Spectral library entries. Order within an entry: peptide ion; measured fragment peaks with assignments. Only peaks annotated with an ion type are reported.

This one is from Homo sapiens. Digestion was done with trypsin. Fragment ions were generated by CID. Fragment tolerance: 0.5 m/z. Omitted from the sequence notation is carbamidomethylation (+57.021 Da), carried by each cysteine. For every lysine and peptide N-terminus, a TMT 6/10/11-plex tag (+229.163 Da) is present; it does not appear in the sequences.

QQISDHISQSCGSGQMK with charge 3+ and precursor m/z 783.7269
1298.45 (19%) [y10] 1083.38 (29%) [y8] 1051.40 (10%) [b7]
996.24 (20%) [y7 or y16^2] 938.37 (27%) [b6] 837.34 (24%) [y6 iso1]
836.33 (40%) [y6] 829.88 (10%) [b13^2] 820.39 (18%) [b13-H2O^2]
802.30 (25%) [b5 iso1] 801.27 (48%) [b5] 775.06 (100%) [y12^2]
757.35 (20%) [b11^2] 693.27 (21%) [y4 iso1] 692.24 (39%) [y4]
686.27 (10%) [b4] 677.27 (18%) [b10^2] 668.32 (27%) [b4-H2O or b10-H2O^2]
636.28 (10%) [y3 iso1] 635.23 (20%) [y3] 634.28 (11%) [b9^2]
599.25 (10%) [b3] 526.56 (46%) [b7^2] 508.18 (12%) [y2 iso1]
507.21 (34%) [y2] 469.92 (84%) [b6^2] 376.31 (44%) [y1]
Confidence in the match: very high, 99%

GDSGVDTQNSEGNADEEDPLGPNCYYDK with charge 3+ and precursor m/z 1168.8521
1934.78 (7%) [b17] 1562.76 (10%) [b14 iso1] 1561.71 (12%) [b14]
1455.72 (8%) [y10] 1319.47 (15%) [b11] 1245.54 (51%) [y8]
1188.46 (16%) [y7] 1158.04 (7%) [y18^2] 1130.57 (12%) [b20^2]
1121.86 (13%) [b20-H2O^2 or b20-NH3^2] 1104.44 (16%) [b9 iso1] 1103.43 (18%) [b9]
1093.69 (6%) [y17^2] 1008.13 (8%) [y15^2] 989.30 (14%) [b8]
977.36 (16%) [y5] 972.83 (11%) [y14^2] 861.20 (9%) [b7]
818.31 (8%) [y4 iso1] 817.28 (19%) [y4] 760.26 (8%) [b6]
728.74 (100%) [y10^2] 655.32 (7%) [y3 iso1] 654.32 (23%) [y3]
646.22 (9%) [b5 iso1] 645.18 (16%) [b5] 623.33 (51%) [y8^2]
595.00 (6%) [y7^2] 491.18 (17%) [y2] 376.16 (18%) [y1]
Confidence in the match: very high, 99%